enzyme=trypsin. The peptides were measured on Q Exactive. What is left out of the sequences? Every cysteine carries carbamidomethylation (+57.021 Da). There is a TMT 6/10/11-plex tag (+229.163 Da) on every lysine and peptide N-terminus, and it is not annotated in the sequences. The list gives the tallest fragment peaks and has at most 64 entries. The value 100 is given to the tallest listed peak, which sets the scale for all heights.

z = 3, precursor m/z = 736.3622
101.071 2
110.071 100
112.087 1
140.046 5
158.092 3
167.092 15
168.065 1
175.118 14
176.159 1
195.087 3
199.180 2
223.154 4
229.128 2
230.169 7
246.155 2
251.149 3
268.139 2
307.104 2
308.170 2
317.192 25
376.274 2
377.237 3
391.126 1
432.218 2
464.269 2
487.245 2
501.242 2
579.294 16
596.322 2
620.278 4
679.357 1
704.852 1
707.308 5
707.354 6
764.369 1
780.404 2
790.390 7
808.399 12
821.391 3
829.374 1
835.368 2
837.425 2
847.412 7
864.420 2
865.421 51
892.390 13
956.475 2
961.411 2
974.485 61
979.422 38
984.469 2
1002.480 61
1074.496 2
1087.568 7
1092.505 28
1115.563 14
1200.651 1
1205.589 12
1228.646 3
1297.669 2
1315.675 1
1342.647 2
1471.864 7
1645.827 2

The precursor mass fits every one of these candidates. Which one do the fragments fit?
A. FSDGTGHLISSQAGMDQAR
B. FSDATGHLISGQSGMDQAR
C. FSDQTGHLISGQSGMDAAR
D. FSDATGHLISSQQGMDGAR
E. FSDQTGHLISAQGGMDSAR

Candidate C. The counts of b and y ions that match are 7 for A, 9 for B, 22 for C, 6 for D and 17 for E.

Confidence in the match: very strong
Explained peaks: imm Q = 101.071, imm H = 110.071, imm R-NH3 = 112.087, y1-NH3 = 158.092, internal GH-CO = 167.092, y1 = 175.118, internal GH = 195.087, internal HL-CO = 223.154, y2-NH3 = 229.128, tag ion = 230.169, y2 = 246.155, internal HL = 251.149, internal GHL = 308.170, y3 = 317.192, b1 = 377.237, internal SGMD = 391.126, y4 = 432.218, b2 = 464.269, b3 = 579.294, y6 = 620.278, a4 = 679.357, y7 = 707.308, b4 = 707.354, a5 = 780.404, b5-H2O = 790.390, b5 = 808.399, y8 = 835.368, a6 = 837.425, b6-H2O = 847.412, b6 = 865.421, y9 = 892.390, y10-H2O = 961.411, a7 = 974.485, y10 = 979.422, b7-H2O = 984.469, b7 = 1002.480, y11-H2O = 1074.496, a8 = 1087.568, y11 = 1092.505, b8 = 1115.563, a9 = 1200.651, y12 = 1205.589, b9 = 1228.646, b10-H2O = 1297.669, b10 = 1315.675, y13 = 1342.647